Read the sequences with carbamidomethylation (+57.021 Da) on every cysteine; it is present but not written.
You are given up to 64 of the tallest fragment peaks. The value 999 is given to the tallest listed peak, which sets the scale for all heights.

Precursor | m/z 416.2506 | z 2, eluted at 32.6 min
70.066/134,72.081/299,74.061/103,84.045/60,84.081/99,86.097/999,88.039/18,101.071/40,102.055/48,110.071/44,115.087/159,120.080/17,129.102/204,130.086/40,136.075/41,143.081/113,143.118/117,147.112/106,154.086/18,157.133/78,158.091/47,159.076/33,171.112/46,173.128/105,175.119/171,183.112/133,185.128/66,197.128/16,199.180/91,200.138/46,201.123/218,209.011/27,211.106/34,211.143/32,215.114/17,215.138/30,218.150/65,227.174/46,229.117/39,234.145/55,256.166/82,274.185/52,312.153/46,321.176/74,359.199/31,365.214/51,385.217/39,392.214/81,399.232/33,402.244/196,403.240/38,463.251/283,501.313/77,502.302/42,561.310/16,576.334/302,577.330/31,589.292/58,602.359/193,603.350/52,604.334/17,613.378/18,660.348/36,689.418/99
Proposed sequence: AAILAASSK, firm, 99%
PTMs: none
Calculated mass: 830.4862 Da
Precursor mass error: +0.6 ppm
Explained intensity: 45%
Bonds covered: 7 of 8
Source protein: ATPase (RAM_43965, A0A9R0P6T5)
Protein positions: 667-675
Organism: Amycolatopsis mediterranei
Measured neutral mass: 830.487 Da
Order not shown by the fragments: none
Assignments:
147.112	y1
234.145	y2
321.176	y3
392.214	y4
463.251	y5
576.334	y6
689.418	y7
143.081	b2
256.166	b3
129.102	y1-H2O
130.086	y1-NH3
115.087	a2
84.081	K-NH3 immonium
86.097	L/I immonium

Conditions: The sample was prepared from Amycolatopsis mediterranei S699. Sample conditions: material: cells. Proteolysis was carried out with trypsin. Analysis was carried out on Q Exactive.